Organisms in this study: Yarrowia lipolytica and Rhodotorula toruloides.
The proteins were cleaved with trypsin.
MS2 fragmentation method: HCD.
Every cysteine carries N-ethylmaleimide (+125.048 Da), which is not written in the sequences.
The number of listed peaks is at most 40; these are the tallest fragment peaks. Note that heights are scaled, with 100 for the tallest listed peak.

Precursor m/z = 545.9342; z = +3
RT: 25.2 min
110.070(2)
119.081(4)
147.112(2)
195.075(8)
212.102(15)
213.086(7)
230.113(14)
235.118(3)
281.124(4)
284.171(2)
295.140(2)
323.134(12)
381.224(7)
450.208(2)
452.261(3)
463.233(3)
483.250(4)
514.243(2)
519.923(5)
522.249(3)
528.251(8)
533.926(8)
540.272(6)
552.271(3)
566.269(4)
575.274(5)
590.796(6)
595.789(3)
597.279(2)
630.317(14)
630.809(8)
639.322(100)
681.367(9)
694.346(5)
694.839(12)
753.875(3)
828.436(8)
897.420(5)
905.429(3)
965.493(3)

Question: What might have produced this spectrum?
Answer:
#1 [Acetyl]-STQPTNHFTQAPHK (confidence 99%)

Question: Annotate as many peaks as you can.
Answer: 110.070 (H immonium), 147.112 (y1), 212.102 (internal-TQ-H2O), 213.086 (b2-H2O), 230.113 (internal-TQ), 235.118 (internal-PH), 284.171 (y2), 381.224 (y3), 450.208 (internal-PTNH), 452.261 (y4), 483.250 (y8 2+), 514.243 (internal-HFTQ), 540.272 (y9 2+), 590.796 (y10 2+), 597.279 (internal-PTNHF), 630.317 (y11-H2O 2+), 630.809 (y11-NH3 2+), 639.322 (y11 2+), 681.367 (y6), 694.346 (y12-H2O 2+), 694.839 (y12-NH3 2+), 753.875 (y13 2+), 828.436 (y7), 965.493 (y8)